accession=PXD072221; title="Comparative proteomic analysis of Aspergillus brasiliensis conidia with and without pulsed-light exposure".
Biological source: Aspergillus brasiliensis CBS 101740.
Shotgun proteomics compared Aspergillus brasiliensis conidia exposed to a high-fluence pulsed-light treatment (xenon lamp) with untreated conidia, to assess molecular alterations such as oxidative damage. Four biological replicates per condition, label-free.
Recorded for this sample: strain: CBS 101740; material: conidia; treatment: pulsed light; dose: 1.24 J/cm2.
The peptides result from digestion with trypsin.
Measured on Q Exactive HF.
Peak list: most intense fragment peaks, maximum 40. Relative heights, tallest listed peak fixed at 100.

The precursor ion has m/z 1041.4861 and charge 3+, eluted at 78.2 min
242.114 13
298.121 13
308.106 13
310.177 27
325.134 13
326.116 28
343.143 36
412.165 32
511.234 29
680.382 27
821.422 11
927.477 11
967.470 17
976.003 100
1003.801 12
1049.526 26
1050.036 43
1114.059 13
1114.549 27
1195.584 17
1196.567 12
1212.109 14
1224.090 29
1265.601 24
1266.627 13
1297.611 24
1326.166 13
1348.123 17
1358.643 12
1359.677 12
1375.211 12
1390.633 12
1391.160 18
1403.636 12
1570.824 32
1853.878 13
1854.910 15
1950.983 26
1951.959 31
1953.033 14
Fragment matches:
y17²⁺ 976.003
y18²⁺ iso1 1050.036
b3 343.143
b4-H2O 412.165
b5-H2O 511.234
y21²⁺ 1224.090
b3-NH3 326.116
y2 310.177
y17 1950.983
y18²⁺ 1049.526
y22²⁺ 1297.611
y20²⁺ 1195.584
y17-NH3²⁺ 967.470
b3-H2O 325.134
y19²⁺ 1114.059
y16²⁺ 927.477
Plausible peptides: {"NPMSVM[Oxidation]GYEFPPLLQTTDRDSAQAFYK": "90%"}
Mass error: -5.1 ppm
Intensity explained: 55%
From protein: Peptidase metallopeptidase domain-containing protein (ASPBRDRAFT_36076, A0A1L9UZ32)
Position in protein: 230-256
Taxon: Aspergillus brasiliensis
Precursor neutral mass: 3121.436 Da